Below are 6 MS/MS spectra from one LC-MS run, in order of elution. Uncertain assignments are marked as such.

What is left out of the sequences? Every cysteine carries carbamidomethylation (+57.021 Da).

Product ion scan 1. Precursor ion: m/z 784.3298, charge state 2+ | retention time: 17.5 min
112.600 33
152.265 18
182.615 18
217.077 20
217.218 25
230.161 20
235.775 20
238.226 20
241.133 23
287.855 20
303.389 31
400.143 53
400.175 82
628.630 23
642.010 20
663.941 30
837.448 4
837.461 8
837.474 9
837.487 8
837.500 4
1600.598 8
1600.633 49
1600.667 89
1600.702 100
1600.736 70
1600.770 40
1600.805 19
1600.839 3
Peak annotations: none
Best match: no peptide assigned

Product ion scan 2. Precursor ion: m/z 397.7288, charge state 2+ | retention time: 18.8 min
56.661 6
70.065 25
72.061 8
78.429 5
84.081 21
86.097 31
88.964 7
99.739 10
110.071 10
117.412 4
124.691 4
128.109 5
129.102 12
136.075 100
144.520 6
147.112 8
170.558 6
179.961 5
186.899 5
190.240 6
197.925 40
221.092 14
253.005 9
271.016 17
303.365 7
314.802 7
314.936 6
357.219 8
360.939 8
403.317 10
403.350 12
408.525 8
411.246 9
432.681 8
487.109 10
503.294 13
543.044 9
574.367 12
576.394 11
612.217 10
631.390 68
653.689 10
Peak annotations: none
Best match: unknown

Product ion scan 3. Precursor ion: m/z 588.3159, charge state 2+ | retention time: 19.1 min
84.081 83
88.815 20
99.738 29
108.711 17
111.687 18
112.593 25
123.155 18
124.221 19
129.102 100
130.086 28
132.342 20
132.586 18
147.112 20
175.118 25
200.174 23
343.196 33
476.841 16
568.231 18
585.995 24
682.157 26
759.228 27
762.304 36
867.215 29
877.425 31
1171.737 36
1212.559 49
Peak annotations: none
Best match: no confident match

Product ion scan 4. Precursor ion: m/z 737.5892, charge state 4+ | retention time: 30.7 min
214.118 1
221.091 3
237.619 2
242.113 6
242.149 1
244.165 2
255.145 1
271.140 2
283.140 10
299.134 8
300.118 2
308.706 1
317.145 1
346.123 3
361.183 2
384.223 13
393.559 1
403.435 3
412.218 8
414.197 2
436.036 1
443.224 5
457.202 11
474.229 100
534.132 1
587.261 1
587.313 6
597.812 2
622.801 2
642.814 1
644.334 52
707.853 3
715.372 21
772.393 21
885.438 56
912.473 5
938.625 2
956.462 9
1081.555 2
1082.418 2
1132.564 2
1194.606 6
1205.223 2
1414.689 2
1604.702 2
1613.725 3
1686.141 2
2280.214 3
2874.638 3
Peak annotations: none
Best match: unassigned

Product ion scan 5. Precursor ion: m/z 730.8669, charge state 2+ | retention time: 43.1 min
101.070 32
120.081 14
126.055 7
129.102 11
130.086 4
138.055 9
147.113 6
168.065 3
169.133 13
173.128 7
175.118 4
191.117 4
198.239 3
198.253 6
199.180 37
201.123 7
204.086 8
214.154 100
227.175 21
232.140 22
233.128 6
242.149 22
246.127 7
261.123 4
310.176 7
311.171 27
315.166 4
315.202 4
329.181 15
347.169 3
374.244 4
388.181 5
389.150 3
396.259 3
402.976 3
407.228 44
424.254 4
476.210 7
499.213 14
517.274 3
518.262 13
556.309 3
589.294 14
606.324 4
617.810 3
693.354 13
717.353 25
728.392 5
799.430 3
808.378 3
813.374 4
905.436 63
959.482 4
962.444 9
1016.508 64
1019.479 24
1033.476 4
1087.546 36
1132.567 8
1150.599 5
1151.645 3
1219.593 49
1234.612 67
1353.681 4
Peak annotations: none
Best match: none found

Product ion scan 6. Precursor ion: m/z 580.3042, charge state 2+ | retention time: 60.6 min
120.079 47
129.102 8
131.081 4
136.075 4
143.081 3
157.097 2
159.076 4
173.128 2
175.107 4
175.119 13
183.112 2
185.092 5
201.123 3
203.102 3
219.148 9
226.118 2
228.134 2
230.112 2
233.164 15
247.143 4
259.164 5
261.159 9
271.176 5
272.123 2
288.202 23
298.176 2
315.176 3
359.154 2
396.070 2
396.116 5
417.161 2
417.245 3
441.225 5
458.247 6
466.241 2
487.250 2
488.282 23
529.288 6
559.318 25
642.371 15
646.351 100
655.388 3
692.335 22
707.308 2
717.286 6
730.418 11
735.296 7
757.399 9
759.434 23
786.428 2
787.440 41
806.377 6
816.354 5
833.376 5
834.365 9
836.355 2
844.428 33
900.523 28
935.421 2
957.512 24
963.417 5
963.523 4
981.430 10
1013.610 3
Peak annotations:
- 175.107: a2
- 175.119: y1
- 185.092: b2-H2O
- 203.102: b2
- 298.176: b3-H2O
- 441.225: y3-NH3
- 458.247: y3
- 529.288: y4
- 642.371: y5
- 757.399: y6
- 844.428: y7
- 957.512: y8
Best match: TTLSDLAPWR
Certainty: 90%
Formula: C52H82N14O16
Theoretical neutral mass: 1158.6033 Da
Error: -8.2 ppm
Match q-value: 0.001
Probable second peptide in the scan: FLIGGGTGLIGR, 2+, precursor 580.84. Ions: b2 261.159, b5 488.282, b7 646.351, y8 730.418, y9 787.440, y10 900.523, y11 1013.610

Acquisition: The sample originates from Schistosoma mansoni. Conditions of this sample: material: esophageal fragment of adult worm; time: adult, 45 days after mouse infection. Protease used: trypsin. The mass spectrometer used for acquisition was Q Exactive HF.